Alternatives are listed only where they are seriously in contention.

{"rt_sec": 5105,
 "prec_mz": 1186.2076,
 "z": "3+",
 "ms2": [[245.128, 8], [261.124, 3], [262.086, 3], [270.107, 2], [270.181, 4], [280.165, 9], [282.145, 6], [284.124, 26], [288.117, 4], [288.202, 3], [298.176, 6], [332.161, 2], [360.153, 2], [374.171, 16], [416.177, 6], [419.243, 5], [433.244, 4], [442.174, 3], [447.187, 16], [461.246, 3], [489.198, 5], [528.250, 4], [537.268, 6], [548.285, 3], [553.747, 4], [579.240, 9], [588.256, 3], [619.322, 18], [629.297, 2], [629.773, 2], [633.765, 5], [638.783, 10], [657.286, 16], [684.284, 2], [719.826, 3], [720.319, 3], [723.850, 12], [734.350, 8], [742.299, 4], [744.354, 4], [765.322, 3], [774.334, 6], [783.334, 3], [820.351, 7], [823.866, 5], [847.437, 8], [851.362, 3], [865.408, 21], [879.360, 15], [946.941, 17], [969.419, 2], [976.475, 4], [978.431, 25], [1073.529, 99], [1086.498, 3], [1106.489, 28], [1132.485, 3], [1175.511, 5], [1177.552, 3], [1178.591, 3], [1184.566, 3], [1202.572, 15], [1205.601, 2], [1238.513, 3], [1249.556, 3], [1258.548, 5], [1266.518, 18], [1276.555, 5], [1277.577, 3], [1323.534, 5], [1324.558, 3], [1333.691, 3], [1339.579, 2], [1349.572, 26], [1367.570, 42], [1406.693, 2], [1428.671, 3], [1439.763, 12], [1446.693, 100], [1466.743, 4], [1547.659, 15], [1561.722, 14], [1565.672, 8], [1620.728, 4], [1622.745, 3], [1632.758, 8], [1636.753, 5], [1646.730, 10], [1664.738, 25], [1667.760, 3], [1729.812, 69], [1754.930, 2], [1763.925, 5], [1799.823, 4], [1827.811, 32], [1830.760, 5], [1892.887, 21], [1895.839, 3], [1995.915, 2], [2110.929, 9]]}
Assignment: (ac)-SASQYYHVQC(cam)TPTVYPADPFEPELDAEMLR
Probability correct: 99%
Not ruled out: none close
Monoisotopic mass: 3555.5963 Da; Mass error: +1.3 ppm; Organism: Nasonia vitripennis; Residues whose order the peaks leave open: S1-S3, P12-T13, P19-F20, L29-R30
Ions assigned:
245.13 → int. PF
261.12 → int. YP
262.09 → int. C(cam)T
270.11 → b3-H2O
280.17 → int. PTV-H2O
284.12 → int. PAD
288.12 → b3
288.20 → y2
298.18 → int. PTV
332.16 → int. YPA
360.15 → int. DPF
374.17 → int. PFE
416.18 → b4
419.24 → y3
447.19 → int. YPAD
489.20 → int. DPFE
537.27 → y9++
548.29 → y4
553.75 → b9++
579.24 → b5
619.32 → y5
633.77 → b10++
657.29 → int. PADPFE
684.28 → b11++
723.85 → y12++
734.35 → y6
742.30 → b6
774.33 → b13-H2O++
783.33 → b13++
823.87 → b14-H2O++
847.44 → y7
851.36 → a7
865.41 → y15++
879.36 → b7
946.94 → y16++
976.48 → y8
978.43 → b8
1073.53 → y9
1106.49 → b9
1184.57 → y10-H2O
1202.57 → y10
1266.52 → b10
1339.58 → a11
1367.57 → b11
1428.67 → y12-H2O
1446.69 → y12
1547.66 → b13-H2O
1561.72 → y13
1565.67 → b13
1632.76 → y14
1646.73 → b14-H2O
1664.74 → b14
1729.81 → y15
1827.81 → b15
1892.89 → y16
2110.93 → b18

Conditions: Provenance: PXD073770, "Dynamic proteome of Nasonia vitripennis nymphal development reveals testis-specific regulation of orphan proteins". Biological source: Nasonia vitripennis. Enzyme: trypsin. The mass spectrometer was Q Exactive HF.